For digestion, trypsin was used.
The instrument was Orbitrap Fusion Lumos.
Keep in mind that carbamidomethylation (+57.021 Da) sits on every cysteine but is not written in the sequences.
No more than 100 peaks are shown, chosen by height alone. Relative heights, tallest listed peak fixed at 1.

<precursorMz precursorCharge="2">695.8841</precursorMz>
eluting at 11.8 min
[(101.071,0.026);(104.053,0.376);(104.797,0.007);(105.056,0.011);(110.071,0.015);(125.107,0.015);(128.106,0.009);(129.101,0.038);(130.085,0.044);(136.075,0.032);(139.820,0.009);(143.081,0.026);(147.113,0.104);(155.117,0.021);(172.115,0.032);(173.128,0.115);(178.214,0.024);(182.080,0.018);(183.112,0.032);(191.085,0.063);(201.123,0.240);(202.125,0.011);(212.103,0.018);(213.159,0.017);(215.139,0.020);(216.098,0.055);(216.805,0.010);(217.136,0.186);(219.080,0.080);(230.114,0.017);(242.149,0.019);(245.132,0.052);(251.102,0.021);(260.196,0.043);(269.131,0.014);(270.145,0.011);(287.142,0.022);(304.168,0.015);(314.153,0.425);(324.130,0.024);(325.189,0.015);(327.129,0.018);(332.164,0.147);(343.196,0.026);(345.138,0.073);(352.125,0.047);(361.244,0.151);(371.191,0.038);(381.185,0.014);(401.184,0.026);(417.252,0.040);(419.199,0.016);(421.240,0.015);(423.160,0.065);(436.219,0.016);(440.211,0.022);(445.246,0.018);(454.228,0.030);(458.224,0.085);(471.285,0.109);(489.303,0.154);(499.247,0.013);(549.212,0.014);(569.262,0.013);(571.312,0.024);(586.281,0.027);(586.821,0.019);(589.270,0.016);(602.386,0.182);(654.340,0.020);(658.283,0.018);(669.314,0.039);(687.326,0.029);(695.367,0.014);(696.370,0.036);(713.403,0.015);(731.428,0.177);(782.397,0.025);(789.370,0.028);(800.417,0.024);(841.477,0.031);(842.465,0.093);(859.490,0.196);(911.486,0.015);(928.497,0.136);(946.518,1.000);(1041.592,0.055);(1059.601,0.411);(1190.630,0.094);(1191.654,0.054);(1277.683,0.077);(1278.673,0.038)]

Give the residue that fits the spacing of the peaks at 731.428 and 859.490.
The observed gap, 128.062, agrees with the residue mass of glutamine (Q), 128.059.

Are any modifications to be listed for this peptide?
No, nothing to report.

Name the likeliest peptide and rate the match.
LSMLSQEIQTLK 99%

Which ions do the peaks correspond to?
101.071 = imm. Q, 104.053 = imm. M, 105.056 = imm. M iso1, 129.101 = y1-18, 130.085 = y1-17, 147.113 = y1, 173.128 = a2, 183.112 = b2-18, 191.085 = SM-28 internal, 201.123 = b2, 202.125 = b2 iso1, 212.103 = QT-18 internal, 215.139 = TL internal, 216.098 = SQ internal, 217.136 = ML-28 internal, 219.080 = SM internal, 230.114 = QT internal, 242.149 = IQ internal, 245.132 = ML internal, 260.196 = y2, 304.168 = a3, 314.153 = b3-18, 327.129 = SQE-18 internal, 332.164 = b3, 343.196 = IQT internal, 345.138 = SQE internal, 361.244 = y3, 371.191 = QEI internal, 417.252 = a4, 421.240 = y7-18(2+), 445.246 = b4, 458.224 = LSQE internal, 489.303 = y4, 499.247 = QEIQ internal, 586.821 = y10-18(2+), 602.386 = y5, 731.428 = y6, 841.477 = y7-18, 842.465 = y7-17, 859.490 = y7, 946.518 = y8, 1041.592 = y9-18, 1059.601 = y9, 1277.683 = y11

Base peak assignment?
Peak m/z 946.518 -> y8: the last 8 residues (SQEIQTLK), charge 1+.

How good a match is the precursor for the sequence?
Error in ppm: -0.1 (calculated m/z 695.8842).

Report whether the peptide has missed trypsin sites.
None present.

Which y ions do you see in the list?
y1, y2, y3, y4, y5, y6, y7, y8, y9 and y11.